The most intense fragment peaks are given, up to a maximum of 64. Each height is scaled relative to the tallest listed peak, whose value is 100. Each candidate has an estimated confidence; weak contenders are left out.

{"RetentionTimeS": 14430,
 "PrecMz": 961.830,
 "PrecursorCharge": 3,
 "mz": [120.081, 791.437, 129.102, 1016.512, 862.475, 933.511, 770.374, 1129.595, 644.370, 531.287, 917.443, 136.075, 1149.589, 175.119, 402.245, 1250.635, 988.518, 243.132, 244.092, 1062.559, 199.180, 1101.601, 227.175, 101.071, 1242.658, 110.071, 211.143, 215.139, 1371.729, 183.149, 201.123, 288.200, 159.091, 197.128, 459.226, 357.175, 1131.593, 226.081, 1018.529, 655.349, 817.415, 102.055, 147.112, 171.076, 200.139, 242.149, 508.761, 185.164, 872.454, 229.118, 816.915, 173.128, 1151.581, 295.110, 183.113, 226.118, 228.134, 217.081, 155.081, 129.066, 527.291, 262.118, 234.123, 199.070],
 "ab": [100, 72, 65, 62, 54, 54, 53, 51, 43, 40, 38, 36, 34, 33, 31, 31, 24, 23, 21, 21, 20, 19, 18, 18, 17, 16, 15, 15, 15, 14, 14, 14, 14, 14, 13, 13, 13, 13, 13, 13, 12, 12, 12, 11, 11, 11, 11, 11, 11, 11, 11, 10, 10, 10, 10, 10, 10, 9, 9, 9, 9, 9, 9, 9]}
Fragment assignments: 101.071 Q immonium, 102.055 E immonium, 120.081 F immonium, 175.119 y1, 199.070 int SE-H2O, 199.180 int LL-CO, 200.139 int VQ-CO, 215.139 int LE-CO, 217.081 int SE, 227.175 int LL, 228.134 int VQ, 234.123 int NF-CO, 243.132 int LE, 244.092 int QD, 262.118 int NF, 288.200 y2, 357.175 int LEN, 402.245 y3, 459.226 b8^2, 508.761 b9^2, 527.291 b5, 531.287 y4, 644.370 y5, 655.349 b6, 770.374 b7, 791.437 y6, 816.915 b14^2, 817.415 b14^2 isotope, 862.475 y7, 917.443 b8, 933.511 y8, 988.518 a9, 1016.512 b9, 1062.559 y9, 1101.601 a10, 1129.595 b10, 1149.589 y10, 1250.635 y11, 1371.729 b12
Best hit: DRVGVQDFVLLENFTSEAAFIENLR with an M+1 precursor
How sure: fairly confident
Not ruled out: nothing close
Modifications: none; Molecular formula: C129H200N34O41; Taxon: Homo sapiens; Observed mass: 2882.468 Da (M+1 peak); Order taken from the database: D1-V5, L11-E12, N13-F14

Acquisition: The biological source of the sample is Homo sapiens. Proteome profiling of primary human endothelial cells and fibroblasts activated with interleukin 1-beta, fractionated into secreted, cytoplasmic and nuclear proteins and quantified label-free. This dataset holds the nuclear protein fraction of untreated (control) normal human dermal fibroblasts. Recorded for this sample: material: primary fibroblasts; treatment: untreated control; extract: nuclear protein fraction; method: LC-MS/MS Q Exactive, data-dependent, label-free. The sample was digested using trypsin. Fragmented using HCD.